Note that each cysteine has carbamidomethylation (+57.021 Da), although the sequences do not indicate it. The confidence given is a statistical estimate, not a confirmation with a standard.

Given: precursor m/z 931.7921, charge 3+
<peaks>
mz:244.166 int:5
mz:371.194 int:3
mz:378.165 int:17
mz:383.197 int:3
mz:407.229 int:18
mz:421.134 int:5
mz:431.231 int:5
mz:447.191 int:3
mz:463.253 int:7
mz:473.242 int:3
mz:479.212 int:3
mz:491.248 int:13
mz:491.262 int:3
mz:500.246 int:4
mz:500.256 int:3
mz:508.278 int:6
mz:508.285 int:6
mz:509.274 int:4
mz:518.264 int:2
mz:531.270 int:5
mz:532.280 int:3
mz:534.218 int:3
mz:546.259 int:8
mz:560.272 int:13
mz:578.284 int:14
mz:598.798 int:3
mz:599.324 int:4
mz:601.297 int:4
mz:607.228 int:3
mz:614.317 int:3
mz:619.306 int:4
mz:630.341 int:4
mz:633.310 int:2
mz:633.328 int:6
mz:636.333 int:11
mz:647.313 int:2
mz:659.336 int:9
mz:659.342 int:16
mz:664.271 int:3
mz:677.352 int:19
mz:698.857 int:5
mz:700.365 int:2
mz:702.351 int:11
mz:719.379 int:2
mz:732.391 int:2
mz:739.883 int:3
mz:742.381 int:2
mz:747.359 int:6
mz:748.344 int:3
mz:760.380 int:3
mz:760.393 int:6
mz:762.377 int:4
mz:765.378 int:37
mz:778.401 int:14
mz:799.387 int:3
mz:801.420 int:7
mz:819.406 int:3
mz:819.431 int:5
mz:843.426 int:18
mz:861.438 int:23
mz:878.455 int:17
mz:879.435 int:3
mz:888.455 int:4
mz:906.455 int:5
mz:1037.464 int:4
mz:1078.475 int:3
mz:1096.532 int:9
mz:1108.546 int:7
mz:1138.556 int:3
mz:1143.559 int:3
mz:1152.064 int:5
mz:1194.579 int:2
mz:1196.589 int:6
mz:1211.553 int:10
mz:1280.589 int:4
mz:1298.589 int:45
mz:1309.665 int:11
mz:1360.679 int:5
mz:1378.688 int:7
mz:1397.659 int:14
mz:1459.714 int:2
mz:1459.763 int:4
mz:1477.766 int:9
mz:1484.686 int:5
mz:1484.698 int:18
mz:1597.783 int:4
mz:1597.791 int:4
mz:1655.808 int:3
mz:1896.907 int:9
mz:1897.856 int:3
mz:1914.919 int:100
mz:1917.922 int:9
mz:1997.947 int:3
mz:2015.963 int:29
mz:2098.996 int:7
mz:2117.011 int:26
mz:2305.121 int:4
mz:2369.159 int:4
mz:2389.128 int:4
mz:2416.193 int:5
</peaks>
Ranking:
#1 VDYLSVTTPYGISVSDW(diox)IEQTYPK	strong, 90%
Mods: dioxidation on W17; Matched intensity: 74%; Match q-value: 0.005
Assignments:
1914.919  y16
1298.589  y10
765.378  y6
2015.963  y17
2117.011  y18
861.438  b8-H2O
677.352  b6
407.229  y3
378.165  b3
878.455  y7
659.342  b6-H2O
1397.659  y11
778.401  b7
578.284  b5
491.248  b4
560.272  b5-H2O
1309.665  b12
636.333  y5
1211.553  y9
1096.532  y8
1896.907  y16-H2O
1477.766  b14-H2O
1378.688  b13-H2O
2098.996  y18-H2O
1108.546  y19²⁺
463.253  a4
508.278  y4
760.393  b7-H2O
1196.589  b11
747.359  y6-H2O
421.134  internal SDW(diox)
1484.686  y12
244.166  y2
1152.064  y20²⁺
2416.193  y21
431.231  internal PYGI
619.306  y5-NH3
1597.783  y13
1280.589  y10-H2O
2369.159  b21-H2O
1897.856  b17-H2O
534.218  internal SDW(diox)I
1143.559  y20-NH3²⁺
879.435  b8
799.387  y13²⁺
748.344  y6-NH3
447.191  internal DW(diox)I
473.242  b4-H2O
371.194  internal IEQ
479.212  internal DYLS
1997.947  y17-H2O
383.197  y6²⁺
518.264  internal PYGIS

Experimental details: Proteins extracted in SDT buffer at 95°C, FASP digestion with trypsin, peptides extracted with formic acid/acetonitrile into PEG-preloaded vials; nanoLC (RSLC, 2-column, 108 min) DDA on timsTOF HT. The peptides result from digestion with trypsin. Which instrument? timsTOF HT.